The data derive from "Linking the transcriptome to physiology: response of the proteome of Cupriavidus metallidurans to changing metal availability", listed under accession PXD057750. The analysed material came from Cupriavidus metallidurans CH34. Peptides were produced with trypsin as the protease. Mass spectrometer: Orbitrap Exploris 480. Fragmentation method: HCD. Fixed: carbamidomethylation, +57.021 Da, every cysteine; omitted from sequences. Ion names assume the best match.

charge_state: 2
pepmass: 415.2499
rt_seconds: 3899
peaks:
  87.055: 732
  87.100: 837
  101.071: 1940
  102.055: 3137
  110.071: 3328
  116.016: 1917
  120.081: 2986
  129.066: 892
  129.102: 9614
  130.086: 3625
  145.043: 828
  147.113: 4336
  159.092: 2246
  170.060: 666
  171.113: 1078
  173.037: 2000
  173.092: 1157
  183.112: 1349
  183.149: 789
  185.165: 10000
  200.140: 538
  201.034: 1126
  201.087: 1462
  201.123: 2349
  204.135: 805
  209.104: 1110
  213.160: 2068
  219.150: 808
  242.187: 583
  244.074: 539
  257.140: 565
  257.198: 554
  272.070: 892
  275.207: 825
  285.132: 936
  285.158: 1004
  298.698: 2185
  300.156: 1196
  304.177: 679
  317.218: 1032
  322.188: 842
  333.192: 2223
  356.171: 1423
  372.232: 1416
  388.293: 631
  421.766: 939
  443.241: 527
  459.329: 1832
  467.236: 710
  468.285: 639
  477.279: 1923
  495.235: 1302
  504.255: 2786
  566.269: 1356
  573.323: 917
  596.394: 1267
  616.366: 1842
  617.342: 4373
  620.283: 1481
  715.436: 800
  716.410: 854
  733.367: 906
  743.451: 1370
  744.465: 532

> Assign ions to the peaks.
y_1+ +K (147.113) | y_2+ +W (333.192) | y_4+ +GN (504.255) | y_5+ +I (617.342) | y_6+ +V (716.410) | b_2+ +LV (213.160) | y_1-H2O+ (129.102) | y_1-NH3+ (130.086) | a_2+ (185.165) | int. IGN (285.158) | Imm-N (87.055) | Imm-W (159.092)

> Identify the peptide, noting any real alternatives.
LVIGNWK
Probability: 0.98